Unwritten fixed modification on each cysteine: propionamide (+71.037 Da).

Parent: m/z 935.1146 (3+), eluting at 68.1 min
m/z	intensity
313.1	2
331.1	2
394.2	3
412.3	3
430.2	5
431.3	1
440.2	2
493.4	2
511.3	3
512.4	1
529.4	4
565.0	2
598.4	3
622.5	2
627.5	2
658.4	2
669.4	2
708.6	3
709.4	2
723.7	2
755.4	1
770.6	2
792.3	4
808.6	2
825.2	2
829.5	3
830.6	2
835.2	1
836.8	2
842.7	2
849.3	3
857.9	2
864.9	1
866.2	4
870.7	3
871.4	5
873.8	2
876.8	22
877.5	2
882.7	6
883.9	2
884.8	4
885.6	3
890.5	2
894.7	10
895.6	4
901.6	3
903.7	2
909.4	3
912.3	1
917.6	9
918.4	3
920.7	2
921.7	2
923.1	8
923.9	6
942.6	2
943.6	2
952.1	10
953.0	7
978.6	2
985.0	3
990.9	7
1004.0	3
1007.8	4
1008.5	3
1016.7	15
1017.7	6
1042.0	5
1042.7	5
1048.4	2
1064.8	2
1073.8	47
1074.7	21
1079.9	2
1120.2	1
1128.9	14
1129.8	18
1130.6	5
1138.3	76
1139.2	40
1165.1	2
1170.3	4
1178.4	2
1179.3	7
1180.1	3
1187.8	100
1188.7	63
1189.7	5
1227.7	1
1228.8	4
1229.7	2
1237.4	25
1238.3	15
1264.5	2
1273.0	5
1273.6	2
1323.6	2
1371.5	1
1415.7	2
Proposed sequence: ASTAVVENEDGDTVGMVSVLSDITHEK (high)
Mods: none; Precursor error: -0.3 ppm; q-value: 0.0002
Assigned peaks: {"y8": 942.6, "y9": 1042.0, "y10": 1128.9, "y13^2": 708.6, "y15^2": 808.6, "y16^2": 866.2, "y17^2": 894.7, "y18^2": 952.1, "y21^2": 1138.3, "y22^2": 1187.8, "y23^2": 1237.4, "y24^2": 1273.0, "b6": 529.4, "b9": 901.6, "y25-H2O^3": 876.8, "b10 or y19^2": 1016.7, "b11 or y20^2": 1073.8}

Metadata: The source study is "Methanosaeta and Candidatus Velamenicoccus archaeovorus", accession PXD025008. Sample details: run type: fraction series; organism: Methanosaeta and Candidatus Velamenicoccus archaeovorus (enrichment culture); material: cells; medium: methanogenic medium with limonene as carbon source; extract: 10 000 S pellet (10kS cells); fraction: gel slice 04. Proteins were subjected to digestion with trypsin. MS/MS on LTQ Orbitrap Velos, fragmentation by CID. Expect fragment mass errors of up to 0.5 m/z.